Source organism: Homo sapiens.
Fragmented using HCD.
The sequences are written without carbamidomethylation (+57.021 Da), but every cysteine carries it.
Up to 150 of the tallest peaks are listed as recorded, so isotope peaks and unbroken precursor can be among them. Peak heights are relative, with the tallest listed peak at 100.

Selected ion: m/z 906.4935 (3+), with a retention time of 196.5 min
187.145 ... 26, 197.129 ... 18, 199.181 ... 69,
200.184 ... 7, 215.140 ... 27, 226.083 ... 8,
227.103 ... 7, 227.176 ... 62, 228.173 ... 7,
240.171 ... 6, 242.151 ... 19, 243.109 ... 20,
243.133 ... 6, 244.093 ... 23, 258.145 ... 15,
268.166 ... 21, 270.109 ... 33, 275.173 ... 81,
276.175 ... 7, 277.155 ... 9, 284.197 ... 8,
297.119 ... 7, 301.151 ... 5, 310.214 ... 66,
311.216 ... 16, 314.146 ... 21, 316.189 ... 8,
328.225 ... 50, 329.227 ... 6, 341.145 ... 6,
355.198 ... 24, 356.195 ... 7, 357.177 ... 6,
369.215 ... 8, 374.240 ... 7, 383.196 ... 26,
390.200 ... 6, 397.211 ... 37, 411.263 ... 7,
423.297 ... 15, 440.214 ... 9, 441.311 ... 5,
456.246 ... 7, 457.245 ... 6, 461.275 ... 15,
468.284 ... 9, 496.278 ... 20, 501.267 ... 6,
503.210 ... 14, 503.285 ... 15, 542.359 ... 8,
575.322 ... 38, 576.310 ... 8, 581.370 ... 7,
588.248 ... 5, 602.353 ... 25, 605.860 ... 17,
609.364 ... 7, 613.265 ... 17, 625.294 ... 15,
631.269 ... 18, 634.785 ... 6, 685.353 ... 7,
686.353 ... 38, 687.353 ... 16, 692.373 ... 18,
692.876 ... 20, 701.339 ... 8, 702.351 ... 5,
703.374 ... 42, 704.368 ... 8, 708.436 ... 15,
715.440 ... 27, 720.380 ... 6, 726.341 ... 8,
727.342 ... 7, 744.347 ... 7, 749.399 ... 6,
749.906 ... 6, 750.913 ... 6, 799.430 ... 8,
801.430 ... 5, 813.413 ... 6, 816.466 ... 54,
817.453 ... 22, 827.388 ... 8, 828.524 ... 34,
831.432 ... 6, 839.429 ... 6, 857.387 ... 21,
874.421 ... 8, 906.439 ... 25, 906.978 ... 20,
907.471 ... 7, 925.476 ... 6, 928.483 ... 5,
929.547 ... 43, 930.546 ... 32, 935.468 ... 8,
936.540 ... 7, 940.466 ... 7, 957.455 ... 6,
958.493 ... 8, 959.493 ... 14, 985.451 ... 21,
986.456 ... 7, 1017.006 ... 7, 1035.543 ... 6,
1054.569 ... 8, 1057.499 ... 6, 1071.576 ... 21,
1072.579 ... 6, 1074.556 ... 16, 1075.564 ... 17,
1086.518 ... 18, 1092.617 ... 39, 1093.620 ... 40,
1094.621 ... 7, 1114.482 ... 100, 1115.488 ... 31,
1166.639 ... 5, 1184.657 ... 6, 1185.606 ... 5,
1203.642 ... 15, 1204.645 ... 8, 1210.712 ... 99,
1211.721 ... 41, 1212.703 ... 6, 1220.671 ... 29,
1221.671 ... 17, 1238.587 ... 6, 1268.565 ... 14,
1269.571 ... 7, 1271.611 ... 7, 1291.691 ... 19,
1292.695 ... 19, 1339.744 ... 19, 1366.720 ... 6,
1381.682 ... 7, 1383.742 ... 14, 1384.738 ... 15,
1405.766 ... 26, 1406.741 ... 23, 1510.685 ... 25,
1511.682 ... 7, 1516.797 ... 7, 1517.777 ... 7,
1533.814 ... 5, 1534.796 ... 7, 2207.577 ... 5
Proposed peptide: IITITGTQDQIQNAQYLLQNSVKQ (high, 99%)
Error: +7.0 ppm; Explained intensity: 41%; Bonds covered: 17 of 23; Protein match: Heterogeneous nuclear ribonucleoprotein K (HNRNPK, P61978); Measured neutral mass: 2716.459 Da; Stretches of unproven order: G6-Q10, K23-Q24
Peak annotations:
275.173: y2
374.240: y3
461.275: y4
575.322: y5
703.374: y6
816.466: y7
929.547: y8
1092.617: y9
1220.671: y10
1291.691: y11
1405.766: y12
1533.814: y13
227.176: b2
328.225: b3
441.311: b4
542.359: b5
1071.576: b10
1184.657: b11
258.145: y2-NH3
686.353: y6-NH3
799.430: y7-NH3
1075.564: y9-NH3
1203.642: y10-NH3
1516.797: y13-NH3
310.214: b3-H2O
423.297: b4-H2O
581.370: b6-H2O
1054.569: b10-NH3
1166.639: b11-H2O
199.181: a2
301.151: NSV internal
314.146: QNA internal
316.189: TIT internal
356.195: IQN internal
357.177: DQI internal
200.184: a2 M+1
276.175: y2 M+1
311.216: b3-H2O M+1
329.227: b3 M+1
687.353: y6-NH3 M+1
930.546: y8 M+1
1072.579: b10 M+1
1093.620: y9 M+1
1094.621: y9 M+2
1204.645: y10-NH3 M+1
1221.671: y10 M+1
1292.695: y11 M+1